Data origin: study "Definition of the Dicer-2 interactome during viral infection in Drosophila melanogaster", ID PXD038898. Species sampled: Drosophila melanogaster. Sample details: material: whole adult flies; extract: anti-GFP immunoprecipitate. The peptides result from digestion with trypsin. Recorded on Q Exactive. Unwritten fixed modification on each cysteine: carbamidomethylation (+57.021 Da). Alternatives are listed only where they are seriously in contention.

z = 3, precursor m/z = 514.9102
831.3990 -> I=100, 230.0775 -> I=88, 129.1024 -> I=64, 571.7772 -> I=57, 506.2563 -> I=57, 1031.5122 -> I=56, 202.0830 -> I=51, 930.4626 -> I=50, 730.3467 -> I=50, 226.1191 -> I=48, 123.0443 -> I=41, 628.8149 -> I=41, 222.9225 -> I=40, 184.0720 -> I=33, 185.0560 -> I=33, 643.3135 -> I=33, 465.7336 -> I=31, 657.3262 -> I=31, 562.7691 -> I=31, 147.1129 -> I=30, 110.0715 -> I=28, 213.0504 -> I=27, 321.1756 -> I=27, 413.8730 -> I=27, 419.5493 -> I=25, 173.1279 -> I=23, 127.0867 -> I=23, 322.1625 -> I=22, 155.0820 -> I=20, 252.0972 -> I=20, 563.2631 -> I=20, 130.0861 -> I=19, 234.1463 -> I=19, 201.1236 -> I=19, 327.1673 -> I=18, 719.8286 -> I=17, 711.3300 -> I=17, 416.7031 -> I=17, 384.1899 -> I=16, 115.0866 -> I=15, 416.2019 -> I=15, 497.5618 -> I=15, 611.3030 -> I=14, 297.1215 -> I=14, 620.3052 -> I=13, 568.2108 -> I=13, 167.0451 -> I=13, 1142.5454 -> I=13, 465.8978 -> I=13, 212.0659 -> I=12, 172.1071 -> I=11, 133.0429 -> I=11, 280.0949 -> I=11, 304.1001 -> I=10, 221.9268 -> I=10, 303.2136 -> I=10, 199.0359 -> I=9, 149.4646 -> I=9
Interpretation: NDGPQTVTSHGQSSK, 99%
Elemental formula: C61H99N21O26
Calculated mass: 1541.7070 Da
Matched intensity: 71%
Backbone bonds with an ion: 11 of 14
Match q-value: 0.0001
Measured neutral mass: 1541.709 Da
Order taken from the database: N1-D2, P4-Q5, G11-Q12
Fragment assignments: 110.0715: immonium H, 127.0867: int GP-CO, 129.1024: y1-H2O, 130.0861: y1-NH3, 147.1129: y1, 155.0820: int GP, 173.1279: int TV-CO, 201.1236: int TV, 202.0830: a2, 212.0659: b2-H2O, 213.0504: b2-NH3, 226.1191: int PQ, 230.0775: b2, 234.1463: y2, 321.1756: y3, 322.1625: y6²⁺, 327.1673: int PQT, 384.1899: int GPQT, 416.2019: y8²⁺, 419.5493: y12³⁺, 465.7336: y9²⁺, 506.2563: y5, 571.7772: y11-NH3²⁺, 620.3052: y12-NH3²⁺, 628.8149: y12²⁺, 643.3135: y6, 657.3262: y13²⁺, 730.3467: y7, 831.3990: y8, 930.4626: y9, 1031.5122: y10, 1142.5454: y11-NH3